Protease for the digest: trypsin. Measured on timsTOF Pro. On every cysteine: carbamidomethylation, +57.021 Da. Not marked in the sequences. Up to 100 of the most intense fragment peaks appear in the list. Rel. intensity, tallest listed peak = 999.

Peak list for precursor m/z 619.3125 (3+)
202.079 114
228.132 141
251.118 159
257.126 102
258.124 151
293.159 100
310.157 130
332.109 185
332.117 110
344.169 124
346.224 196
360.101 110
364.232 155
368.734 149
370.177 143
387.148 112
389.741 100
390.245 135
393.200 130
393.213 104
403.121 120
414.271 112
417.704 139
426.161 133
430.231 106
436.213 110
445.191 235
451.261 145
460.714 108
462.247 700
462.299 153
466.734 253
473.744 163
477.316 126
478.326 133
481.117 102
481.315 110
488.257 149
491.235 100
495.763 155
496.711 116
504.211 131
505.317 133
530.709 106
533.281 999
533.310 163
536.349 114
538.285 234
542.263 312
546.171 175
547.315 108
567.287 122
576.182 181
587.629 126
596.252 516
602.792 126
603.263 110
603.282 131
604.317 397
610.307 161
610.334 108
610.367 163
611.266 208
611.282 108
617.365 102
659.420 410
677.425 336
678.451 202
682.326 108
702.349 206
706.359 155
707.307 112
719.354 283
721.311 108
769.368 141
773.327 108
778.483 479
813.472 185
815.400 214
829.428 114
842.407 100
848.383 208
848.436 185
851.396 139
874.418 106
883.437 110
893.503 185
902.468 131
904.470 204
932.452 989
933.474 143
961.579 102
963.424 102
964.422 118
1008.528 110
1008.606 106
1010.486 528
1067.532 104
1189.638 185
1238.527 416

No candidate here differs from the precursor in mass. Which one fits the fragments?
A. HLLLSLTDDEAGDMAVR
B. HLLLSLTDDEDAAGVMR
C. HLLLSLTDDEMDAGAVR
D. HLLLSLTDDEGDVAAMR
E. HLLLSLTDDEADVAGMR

(B)

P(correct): 0.99
Peak annotations:
462.247 → y4
533.281 → y5
604.317 → y6
719.354 → y7
848.383 → y8
963.424 → y9
364.232 → b3
477.316 → b4
677.425 → b6
778.483 → b7
389.741 → b7++
893.503 → b8
1008.528 → b9
530.709 → y10-H2O++
346.224 → b3-H2O
659.420 → b6-H2O
495.763 → b9-H2O++
228.132 → internal-AGV
332.109 → internal-TDD
360.101 → internal-DDE
387.148 → internal-EDAA
445.191 → internal-LTDD
964.422 → y9 iso1